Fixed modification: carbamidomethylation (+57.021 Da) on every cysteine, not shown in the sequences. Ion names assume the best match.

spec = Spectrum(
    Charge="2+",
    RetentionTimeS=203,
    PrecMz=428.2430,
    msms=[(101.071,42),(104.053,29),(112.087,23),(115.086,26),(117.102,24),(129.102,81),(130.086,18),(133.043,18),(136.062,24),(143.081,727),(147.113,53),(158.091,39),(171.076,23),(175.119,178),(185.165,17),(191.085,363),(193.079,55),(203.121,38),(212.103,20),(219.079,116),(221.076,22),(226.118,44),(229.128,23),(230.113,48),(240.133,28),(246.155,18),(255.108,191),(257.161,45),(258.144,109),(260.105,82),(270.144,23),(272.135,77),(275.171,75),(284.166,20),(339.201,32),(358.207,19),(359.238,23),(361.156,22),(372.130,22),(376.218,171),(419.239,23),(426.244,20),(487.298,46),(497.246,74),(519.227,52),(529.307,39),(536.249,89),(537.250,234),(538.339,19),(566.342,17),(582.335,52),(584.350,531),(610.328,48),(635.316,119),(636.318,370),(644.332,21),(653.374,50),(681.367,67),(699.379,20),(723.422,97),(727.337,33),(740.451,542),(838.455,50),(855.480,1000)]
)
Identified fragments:
* 855.48 = precursor
* 740.45 = y6
* 584.35 = y5
* 255.11 = b2-NH3
* 175.12 = y1
* 723.42 = y6-NH3
* 272.14 = b2
* 497.25 = b4
* 681.37 = b6
* 582.34 = a5
* 653.37 = a6
* 610.33 = b5
* 487.30 = y4
* 101.07 = imm. Q
* 158.09 = y1-NH3
* 339.20 = int PQI
* 112.09 = imm. R-NH3
* 419.24 = precursor-H2O++
* 359.24 = y3
* 229.13 = y2-NH3
* 284.17 = y5-NH3++
* 246.16 = y2
Best match: DRPQIAR, 99%
PTMs: none
Formula: C35H62N14O11
Monoisotopic mass: 854.4722 Da
Share of listed intensity explained: 48%
Bond coverage: 6 of 6
Order taken from the database: none

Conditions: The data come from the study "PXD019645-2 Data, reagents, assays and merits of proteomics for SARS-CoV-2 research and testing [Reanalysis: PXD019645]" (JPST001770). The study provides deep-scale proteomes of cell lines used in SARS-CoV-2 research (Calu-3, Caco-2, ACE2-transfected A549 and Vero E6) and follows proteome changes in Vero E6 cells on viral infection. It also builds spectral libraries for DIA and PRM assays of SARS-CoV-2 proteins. Digestion: trypsin. The peptides were measured on Orbitrap Fusion Lumos.